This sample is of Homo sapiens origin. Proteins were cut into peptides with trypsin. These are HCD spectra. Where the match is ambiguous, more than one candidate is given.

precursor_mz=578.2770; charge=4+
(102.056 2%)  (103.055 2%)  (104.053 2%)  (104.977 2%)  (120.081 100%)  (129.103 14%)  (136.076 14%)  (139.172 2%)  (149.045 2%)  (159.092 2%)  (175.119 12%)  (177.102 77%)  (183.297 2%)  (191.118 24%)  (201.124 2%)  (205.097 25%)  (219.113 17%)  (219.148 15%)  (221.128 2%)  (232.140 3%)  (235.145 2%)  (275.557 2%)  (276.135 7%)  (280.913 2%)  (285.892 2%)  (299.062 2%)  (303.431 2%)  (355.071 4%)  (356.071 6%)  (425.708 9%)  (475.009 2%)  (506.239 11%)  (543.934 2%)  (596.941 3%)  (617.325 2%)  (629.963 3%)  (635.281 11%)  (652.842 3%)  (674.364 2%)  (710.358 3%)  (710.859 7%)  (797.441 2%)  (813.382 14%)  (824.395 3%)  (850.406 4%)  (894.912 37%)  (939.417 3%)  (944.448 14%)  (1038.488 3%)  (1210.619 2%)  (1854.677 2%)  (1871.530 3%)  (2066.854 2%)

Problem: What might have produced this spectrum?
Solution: GFAFVYFERIDDSKEAMER
Assignment confidence: 0.99

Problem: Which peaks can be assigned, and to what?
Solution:
y1: 175.119
y4: 506.239
y5: 635.281
y7: 850.406
y7++: 425.708
y13++: 813.382
y14++: 894.912
y14+++: 596.941
y15++: 944.448
y15+++: 629.963
b2: 205.097
b3: 276.135
a2: 177.102
internal-FA-CO: 191.118
internal-FA: 219.113
Imm-E: 102.056
Imm-M: 104.053
Imm-F: 120.081
Imm-Y: 136.076